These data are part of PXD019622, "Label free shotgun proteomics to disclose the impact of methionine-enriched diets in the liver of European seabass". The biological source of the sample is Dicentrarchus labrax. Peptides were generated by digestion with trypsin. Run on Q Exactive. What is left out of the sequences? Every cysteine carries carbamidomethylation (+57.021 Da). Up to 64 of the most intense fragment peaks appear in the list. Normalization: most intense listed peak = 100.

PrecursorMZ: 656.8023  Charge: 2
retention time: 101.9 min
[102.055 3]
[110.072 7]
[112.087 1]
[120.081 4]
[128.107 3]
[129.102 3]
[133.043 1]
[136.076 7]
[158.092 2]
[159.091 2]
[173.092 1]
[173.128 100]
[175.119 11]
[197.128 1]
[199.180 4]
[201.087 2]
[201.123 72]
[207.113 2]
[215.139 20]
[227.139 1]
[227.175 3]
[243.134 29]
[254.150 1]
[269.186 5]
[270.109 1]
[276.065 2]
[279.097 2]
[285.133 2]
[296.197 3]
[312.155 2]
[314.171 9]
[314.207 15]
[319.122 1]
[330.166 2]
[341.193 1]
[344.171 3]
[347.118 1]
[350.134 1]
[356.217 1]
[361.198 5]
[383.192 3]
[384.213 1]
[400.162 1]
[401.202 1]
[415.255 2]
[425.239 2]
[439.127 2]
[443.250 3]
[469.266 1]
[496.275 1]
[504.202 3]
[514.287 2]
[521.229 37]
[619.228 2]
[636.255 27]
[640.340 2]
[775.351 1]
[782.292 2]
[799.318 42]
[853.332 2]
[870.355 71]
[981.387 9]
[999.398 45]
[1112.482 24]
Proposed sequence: SLLEAYDCWR (prob. 99%)
PTMs: only the fixed ones; Calculated mass: 1311.5918 Da; Intensity explained: 93%; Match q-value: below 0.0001; Precursor neutral mass: 1311.590 Da
Matched peaks:
[102.055 3] "imm. E"
[110.072 7] "n/a"
[112.087 1] "imm. R-NH3"
[120.081 4] "n/a"
[128.107 3] "n/a"
[129.102 3] "n/a"
[133.043 1] "imm. C(cam)"
[136.076 7] "imm. Y"
[158.092 2] "y1-NH3"
[159.091 2] "imm. W"
[173.092 1] "internal EA-CO"
[173.128 100] "a2"
[175.119 11] "y1"
[197.128 1] "n/a"
[199.180 4] "internal LL-CO"
[201.087 2] "internal EA"
[201.123 72] "b2"
[207.113 2] "n/a"
[215.139 20] "internal LE-CO"
[227.139 1] "n/a"
[227.175 3] "internal LL"
[243.134 29] "internal LE"
[254.150 1] "n/a"
[269.186 5] "n/a"
[270.109 1] "n/a"
[276.065 2] "internal DC"
[279.097 2] "internal YD"
[285.133 2] "n/a"
[296.197 3] "b3-H2O"
[312.155 2] "n/a"
[314.171 9] "internal LEA"
[314.207 15] "b3"
[319.122 1] "internal CW-CO"
[330.166 2] "n/a"
[341.193 1] "n/a"
[344.171 3] "y2-NH3"
[347.118 1] "internal CW"
[350.134 1] "internal AYD"
[356.217 1] "internal LLE"
[361.198 5] "y2"
[383.192 3] "n/a"
[384.213 1] "n/a"
[400.162 1] "y5++"
[401.202 1] "n/a"
[415.255 2] "a4"
[425.239 2] "b4-H2O"
[439.127 2] "internal YDC"
[443.250 3] "b4"
[469.266 1] "n/a"
[496.275 1] "b5-H2O"
[504.202 3] "y3-NH3"
[514.287 2] "b5"
[521.229 37] "y3"
[619.228 2] "y4-NH3"
[636.255 27] "y4"
[640.340 2] "n/a"
[775.351 1] "n/a"
[782.292 2] "y5-NH3"
[799.318 42] "y5"
[853.332 2] "y6-NH3"
[870.355 71] "y6"
[981.387 9] "y7-H2O"
[999.398 45] "y7"
[1112.482 24] "y8"